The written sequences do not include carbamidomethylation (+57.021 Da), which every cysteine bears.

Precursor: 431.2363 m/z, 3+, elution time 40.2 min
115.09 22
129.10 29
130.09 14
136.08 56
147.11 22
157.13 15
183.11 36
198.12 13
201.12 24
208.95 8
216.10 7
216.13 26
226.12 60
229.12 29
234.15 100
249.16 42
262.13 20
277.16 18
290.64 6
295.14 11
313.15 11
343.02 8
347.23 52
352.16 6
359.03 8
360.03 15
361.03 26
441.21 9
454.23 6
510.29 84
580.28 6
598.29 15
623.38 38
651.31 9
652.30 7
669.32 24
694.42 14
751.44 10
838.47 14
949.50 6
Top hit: LDPQSGALYISK
Match confidence: firm, 99%
Other candidates: -
Mods: none | Molecular formula: C58H94N14O19 | Calculated mass: 1290.6820 Da | Error: +3.9 ppm | Taxon: Homo sapiens | Precursor neutral mass: 1290.687 Da | Order taken from the database: L1-D2, P3-Q4
Matched peaks: 129.10 (y1-H2O) | 130.09 (y1-NH3) | 136.08 (immonium Y) | 147.11 (y1) | 198.12 (int PQ-CO) | 201.12 (a2) | 216.10 (int QS) | 216.13 (y2-H2O) | 226.12 (int PQ) | 229.12 (b2) | 234.15 (y2) | 249.16 (int LY-CO) | 277.16 (int LY) | 295.14 (int PQS-H2O) | 313.15 (int PQS) | 347.23 (y3) | 441.21 (int PQSGA) | 454.23 (b4) | 510.29 (y4) | 580.28 (b6-H2O) | 598.29 (b6) | 623.38 (y5) | 651.31 (b7-H2O) | 652.30 (b7-NH3) | 669.32 (b7) | 694.42 (y6) | 751.44 (y7) | 838.47 (y8) | 949.50 (y9-NH3)

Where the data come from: Taxon: Homo sapiens. The proteins were cleaved with trypsin. The spectra were recorded with HCD fragmentation.